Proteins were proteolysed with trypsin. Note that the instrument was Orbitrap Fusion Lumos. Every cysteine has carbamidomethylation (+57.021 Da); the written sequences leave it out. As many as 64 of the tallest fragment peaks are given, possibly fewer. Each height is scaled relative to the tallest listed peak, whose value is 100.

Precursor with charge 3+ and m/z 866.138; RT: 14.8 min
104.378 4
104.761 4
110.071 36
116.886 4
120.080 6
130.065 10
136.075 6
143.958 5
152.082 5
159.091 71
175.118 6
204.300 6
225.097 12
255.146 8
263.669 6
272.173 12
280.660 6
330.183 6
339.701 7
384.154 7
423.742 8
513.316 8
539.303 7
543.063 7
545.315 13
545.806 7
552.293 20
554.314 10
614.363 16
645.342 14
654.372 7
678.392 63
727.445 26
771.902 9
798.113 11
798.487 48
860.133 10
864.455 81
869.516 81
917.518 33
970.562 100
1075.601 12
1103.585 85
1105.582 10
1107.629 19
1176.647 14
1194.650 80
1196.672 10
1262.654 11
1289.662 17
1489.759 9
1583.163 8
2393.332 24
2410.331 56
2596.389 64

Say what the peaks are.
110.071,Imm-H
159.091,Imm-W
175.118,y1
225.097,internal-SH
255.146,y2-NH3
272.173,y2
513.316,y5
539.303,b5
545.315,y11-H2O 2+
545.806,y11-NH3 2+
552.293,b11 2+
554.314,y11 2+
614.363,y6
645.342,b12 2+
654.372,y13 2+
678.392,internal-PVRPID
727.445,y7
798.487,y8
860.133,prec-H2O 3+
864.455,b8
869.516,y9
970.562,y10
1103.585,b11
1107.629,y11
1176.647,y12-H2O
1194.650,y12
1196.672,y23-H2O 2+
1289.662,b12
1489.759,b14
2393.332,y23-NH3
2410.331,y23
2596.389,prec

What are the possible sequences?
ADPVRPIDPAAWLSHTAALTGALPR
Match probability: 99%
Also possible: none found

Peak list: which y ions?
y1, y2, y5, y6, y7, y8, y9, y10, y11, y12, y13 and y23.

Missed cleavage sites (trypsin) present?
The peptide contains none.

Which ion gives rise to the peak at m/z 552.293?
What appears at m/z 552.293 is b11 2+, namely the first 11 residues (ADPVRPIDPAA), charge 2+.